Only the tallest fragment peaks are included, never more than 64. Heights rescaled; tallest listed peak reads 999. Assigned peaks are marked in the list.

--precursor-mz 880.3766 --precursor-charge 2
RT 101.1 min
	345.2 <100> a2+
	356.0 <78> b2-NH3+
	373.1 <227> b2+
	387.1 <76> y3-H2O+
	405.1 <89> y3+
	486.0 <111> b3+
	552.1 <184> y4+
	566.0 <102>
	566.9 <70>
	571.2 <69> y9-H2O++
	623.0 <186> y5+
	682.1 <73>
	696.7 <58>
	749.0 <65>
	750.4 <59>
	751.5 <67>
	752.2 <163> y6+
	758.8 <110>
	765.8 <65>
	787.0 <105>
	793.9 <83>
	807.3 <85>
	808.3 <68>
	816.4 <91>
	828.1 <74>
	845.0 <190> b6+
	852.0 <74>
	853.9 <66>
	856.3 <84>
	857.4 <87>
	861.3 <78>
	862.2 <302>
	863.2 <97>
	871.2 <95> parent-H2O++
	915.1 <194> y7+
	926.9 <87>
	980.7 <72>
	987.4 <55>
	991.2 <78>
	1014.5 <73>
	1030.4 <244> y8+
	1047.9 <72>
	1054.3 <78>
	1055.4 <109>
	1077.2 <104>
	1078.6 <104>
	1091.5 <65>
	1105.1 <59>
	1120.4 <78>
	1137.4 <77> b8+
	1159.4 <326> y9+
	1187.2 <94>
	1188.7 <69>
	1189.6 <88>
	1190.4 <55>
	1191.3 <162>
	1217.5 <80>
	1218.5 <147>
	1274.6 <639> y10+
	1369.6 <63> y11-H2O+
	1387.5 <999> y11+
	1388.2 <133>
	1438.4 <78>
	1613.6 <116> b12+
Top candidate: WWLDEDYEAFEEK - 99%
Formula: C83H106N16O27; Precursor mass error: -1.5 ppm; Matched intensity: 52%; Cleavages seen: 10 of 12; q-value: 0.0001; Measured neutral mass: 1758.739 Da

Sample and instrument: For digestion, trypsin was used. Recorded with CID fragmentation (instrument: Orbitrap Fusion Lumos). Expect fragment mass errors of up to 0.5 m/z.